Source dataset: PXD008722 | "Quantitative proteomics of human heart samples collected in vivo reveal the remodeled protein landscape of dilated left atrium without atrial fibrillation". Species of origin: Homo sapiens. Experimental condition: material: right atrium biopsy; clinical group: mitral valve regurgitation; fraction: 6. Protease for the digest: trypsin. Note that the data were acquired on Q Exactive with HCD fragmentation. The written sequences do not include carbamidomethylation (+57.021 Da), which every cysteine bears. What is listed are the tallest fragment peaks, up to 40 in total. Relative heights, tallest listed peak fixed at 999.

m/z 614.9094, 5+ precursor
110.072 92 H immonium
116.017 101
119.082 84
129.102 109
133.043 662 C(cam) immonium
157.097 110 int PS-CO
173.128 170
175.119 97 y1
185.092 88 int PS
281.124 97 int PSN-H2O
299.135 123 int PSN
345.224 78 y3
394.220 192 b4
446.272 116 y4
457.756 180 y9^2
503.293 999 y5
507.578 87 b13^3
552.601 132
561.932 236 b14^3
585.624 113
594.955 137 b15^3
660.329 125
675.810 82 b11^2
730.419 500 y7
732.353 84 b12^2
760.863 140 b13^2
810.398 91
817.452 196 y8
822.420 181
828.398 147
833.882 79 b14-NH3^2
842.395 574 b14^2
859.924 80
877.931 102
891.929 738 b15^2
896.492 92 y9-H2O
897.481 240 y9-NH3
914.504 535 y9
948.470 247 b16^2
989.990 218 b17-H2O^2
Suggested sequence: KAGHPFM(ox)WNQHLGYVLTCPSNLGTGLR
Certainty: very strong
Calculated mass: 3069.5066 Da
Error: +1.3 ppm
Explained intensity: 83%
Protein match: Creatine kinase M-type (CKM, P06732)
Taxon: Homo sapiens